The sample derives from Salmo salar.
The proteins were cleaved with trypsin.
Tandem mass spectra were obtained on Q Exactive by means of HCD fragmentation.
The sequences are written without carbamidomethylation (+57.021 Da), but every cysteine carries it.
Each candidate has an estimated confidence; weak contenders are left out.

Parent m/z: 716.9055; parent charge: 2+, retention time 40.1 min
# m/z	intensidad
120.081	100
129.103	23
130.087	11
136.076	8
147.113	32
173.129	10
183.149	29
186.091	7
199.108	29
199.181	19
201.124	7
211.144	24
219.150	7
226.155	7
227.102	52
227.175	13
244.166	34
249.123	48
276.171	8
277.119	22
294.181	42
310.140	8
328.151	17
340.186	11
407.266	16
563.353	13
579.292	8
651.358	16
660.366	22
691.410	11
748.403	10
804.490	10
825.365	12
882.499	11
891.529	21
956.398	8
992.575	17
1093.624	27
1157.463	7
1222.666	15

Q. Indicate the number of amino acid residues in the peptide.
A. A total of 13 residues.

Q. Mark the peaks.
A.
147.113 → y1
294.181 → y2
407.266 → y3
563.353 → y5
691.410 → y6
804.490 → y7
891.529 → y8
992.575 → y9
1093.624 → y10
1222.666 → y11
660.366 → y12^2
211.144 → b2
340.186 → b3
129.103 → y1-H2O
130.087 → y1-NH3
276.171 → y2-H2O
651.358 → y12-H2O^2
183.149 → a2
173.129 → internal-SI-CO
199.108 → internal-PE-CO
201.124 → internal-SI
227.102 → internal-PE
310.140 → internal-PET-H2O
328.151 → internal-PET
120.081 → imm. F

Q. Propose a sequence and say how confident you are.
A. LPETTSIQGVIFK (0.99)

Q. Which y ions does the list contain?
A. y1, y2, y3, y5, y6, y7, y8, y9, y10, y11 and y12.

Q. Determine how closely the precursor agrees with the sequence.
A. Referenced to the computed m/z of 716.9059, the error is -0.6 ppm.

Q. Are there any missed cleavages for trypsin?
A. It has none.